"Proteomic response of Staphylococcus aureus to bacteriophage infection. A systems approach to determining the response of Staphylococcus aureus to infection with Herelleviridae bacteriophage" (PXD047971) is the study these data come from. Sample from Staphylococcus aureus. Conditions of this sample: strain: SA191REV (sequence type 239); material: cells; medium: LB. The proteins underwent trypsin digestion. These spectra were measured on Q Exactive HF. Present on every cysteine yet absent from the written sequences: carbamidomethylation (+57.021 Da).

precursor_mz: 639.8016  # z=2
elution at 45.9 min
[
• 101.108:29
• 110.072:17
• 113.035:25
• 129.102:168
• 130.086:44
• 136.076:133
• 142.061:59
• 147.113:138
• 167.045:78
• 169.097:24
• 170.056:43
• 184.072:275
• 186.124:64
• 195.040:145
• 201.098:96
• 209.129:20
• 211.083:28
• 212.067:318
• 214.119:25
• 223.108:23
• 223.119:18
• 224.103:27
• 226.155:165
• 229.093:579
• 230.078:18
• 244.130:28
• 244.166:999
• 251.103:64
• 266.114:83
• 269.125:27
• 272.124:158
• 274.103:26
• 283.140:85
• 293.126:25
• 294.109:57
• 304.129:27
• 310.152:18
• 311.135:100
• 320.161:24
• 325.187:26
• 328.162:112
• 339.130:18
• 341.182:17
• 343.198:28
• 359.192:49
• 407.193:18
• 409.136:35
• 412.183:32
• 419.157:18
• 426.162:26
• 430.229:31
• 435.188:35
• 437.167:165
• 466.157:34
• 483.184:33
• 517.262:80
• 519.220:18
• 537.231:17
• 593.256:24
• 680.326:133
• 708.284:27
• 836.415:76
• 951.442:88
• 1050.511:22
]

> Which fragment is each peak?
244.166 (y2), 229.093 (b2), 212.067 (b2-NH3), 129.102 (y1-H2O), 226.155 (y2-H2O), 437.167 (YSAD internal), 272.124 (VDG internal), 147.113 (y1), 680.326 (y6), 136.076 (immonium Y), 328.162 (b3), 311.135 (b3-NH3), 201.098 (a2), 951.442 (y9), 517.262 (y5), 836.415 (y8), 251.103 (YS internal), 186.124 (NV-CO internal), 359.192 (y3), 130.086 (y1-NH3), 435.188 (DGVY internal), 483.184 (b5-NH3), 430.229 (y4), 101.108 (immonium K), 211.083 (b2-H2O), 426.162 (b4-NH3), 274.103 (SAD internal), 214.119 (NV internal), 320.161 (GVY internal), 223.108 (YS-CO internal), 1050.511 (y10), 310.152 (b3-H2O), 407.193 (GVYS internal), 341.182 (y3-H2O)

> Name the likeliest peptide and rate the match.
NNVDGVYSADPK (secure)

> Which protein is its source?
Uridylate kinase (pyrH, P65935), residues 164 to 175.

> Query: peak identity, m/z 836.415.
The peak at m/z 836.415 comes from y8, that is, the last 8 residues (GVYSADPK), charge 1+.

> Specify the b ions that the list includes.
b2 and b3.